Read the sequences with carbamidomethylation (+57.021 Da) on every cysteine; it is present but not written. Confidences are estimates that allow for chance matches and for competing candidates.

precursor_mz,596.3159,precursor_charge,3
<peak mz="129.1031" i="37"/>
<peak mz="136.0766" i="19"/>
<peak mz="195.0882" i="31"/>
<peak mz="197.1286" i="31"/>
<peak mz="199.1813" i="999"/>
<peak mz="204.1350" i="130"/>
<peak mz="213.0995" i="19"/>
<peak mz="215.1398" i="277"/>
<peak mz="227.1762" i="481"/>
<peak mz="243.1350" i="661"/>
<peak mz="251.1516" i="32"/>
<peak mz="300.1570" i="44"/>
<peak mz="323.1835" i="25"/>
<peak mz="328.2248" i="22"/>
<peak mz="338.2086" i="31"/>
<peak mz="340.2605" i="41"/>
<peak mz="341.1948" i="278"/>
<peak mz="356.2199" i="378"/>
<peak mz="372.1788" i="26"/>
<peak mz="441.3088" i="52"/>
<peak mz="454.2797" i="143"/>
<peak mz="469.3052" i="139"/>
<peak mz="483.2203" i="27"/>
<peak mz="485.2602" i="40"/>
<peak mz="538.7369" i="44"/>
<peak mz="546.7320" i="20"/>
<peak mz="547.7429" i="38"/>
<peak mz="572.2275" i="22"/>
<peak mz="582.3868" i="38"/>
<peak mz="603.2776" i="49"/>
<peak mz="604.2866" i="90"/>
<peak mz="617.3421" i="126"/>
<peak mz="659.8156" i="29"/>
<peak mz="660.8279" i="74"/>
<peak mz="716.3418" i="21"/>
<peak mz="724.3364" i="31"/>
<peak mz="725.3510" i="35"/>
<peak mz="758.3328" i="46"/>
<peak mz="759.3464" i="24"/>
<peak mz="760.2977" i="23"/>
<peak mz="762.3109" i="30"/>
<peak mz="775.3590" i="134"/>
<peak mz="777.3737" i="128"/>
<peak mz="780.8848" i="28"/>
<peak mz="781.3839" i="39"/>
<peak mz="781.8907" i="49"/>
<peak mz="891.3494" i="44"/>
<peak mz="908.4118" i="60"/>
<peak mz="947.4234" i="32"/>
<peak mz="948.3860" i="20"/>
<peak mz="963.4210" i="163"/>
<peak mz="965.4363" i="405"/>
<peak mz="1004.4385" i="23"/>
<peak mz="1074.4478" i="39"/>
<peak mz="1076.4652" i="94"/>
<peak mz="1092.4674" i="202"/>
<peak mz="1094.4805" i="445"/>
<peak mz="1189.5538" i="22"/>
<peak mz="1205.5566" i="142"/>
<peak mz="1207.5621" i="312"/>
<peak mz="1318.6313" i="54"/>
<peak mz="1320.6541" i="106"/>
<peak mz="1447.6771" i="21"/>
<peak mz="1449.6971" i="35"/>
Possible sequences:
1. IILEIIE[Dehydrated]GM[Oxidation]CYLHGK 0.45
2. another sequence or form 0.55
Fragment annotation: 199.1813 = a2; 243.1350 = internal LE; 227.1762 = b2; 356.2199 = internal ILE; 341.1948 = y3; 215.1398 = internal LE-CO; 1092.4674 = y9; 454.2797 = y4; 1205.5566 = y10; 469.3052 = b4; 204.1350 = y2; 777.3737 = y6; 617.3421 = y5; 1318.6313 = y11; 441.3088 = a4; 603.2776 = y10(2+); 781.8907 = y13(2+) 13C2; 340.2605 = b3; 781.3839 = y13(2+) 13C; 1074.4478 = y9-H2O; 582.3868 = b5; 129.1031 = y1-H2O; 251.1516 = internal LH; 195.0882 = internal HG; 724.3364 = y12(2+); 338.2086 = internal IIE[Dehydrated]; 659.8156 = y11(2+); 780.8848 = y13(2+); 323.1835 = y3-H2O; 1447.6771 = y12; 546.7320 = y9(2+); 136.0766 = Imm-Y

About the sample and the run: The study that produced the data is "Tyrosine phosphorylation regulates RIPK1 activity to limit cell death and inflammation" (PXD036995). The sample was taken from Homo sapiens. Sample conditions: strain: HEK293T; material: cells; genotype: overexpression of Flag-tagged human RIPK1; treatment: anti-Flag pull-down of Flag-RIPK1; extract: anti-Flag immunoprecipitate, in-gel tryptic digest. Digestion was done with trypsin. Measured on Orbitrap Fusion (HCD).